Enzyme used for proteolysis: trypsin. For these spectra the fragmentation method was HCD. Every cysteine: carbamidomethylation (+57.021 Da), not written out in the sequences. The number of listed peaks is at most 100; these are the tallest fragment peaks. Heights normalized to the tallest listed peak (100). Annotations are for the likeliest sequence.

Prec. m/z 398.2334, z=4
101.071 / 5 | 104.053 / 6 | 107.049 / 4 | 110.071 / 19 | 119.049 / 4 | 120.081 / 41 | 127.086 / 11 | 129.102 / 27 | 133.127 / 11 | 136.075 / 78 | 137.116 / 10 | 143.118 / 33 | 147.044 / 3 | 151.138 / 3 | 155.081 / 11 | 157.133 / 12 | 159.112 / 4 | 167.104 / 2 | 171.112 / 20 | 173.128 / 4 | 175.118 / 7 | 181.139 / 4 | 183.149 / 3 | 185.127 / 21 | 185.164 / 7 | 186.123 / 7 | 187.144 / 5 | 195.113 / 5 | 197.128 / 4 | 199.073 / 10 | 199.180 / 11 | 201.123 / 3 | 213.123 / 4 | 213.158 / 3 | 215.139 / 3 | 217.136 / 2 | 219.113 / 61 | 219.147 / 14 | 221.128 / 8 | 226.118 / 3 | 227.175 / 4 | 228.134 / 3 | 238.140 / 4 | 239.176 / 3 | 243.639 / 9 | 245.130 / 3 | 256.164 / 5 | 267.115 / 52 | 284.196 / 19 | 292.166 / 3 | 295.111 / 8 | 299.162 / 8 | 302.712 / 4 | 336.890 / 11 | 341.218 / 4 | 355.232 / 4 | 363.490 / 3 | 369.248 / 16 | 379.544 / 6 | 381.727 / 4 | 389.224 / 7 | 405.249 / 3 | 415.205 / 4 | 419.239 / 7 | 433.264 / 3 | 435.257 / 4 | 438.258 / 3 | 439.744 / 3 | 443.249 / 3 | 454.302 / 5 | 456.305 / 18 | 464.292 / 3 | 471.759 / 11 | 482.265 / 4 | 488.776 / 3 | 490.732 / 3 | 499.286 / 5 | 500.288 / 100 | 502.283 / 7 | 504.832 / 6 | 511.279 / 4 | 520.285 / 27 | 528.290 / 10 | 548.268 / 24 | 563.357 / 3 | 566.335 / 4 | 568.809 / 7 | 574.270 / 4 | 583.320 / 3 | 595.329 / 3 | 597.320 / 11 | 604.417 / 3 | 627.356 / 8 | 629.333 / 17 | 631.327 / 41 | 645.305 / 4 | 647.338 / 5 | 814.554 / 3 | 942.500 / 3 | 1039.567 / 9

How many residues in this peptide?
Its length is 17 residues.

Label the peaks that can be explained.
{"immonium Q": 101.071, "a2": 143.118, "b2": 171.112, "y1": 175.118, "b3": 284.196, "y12^3": 379.544, "y9^2": 443.249, "b5": 454.302, "y10^2": 471.759, "y11-18^2": 511.279, "y11^2": 520.285, "y12^2": 568.809, "y13^2": 597.320, "y6": 629.333, "y10": 942.500, "y11": 1039.567}

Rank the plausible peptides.
#1 AVLLGPPGAGKGTQAPR [high, 98%]

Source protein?
Adenylate kinase 2, mitochondrial (AK2, P54819), residues 18 to 34.

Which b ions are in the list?
b2, b3 and b5.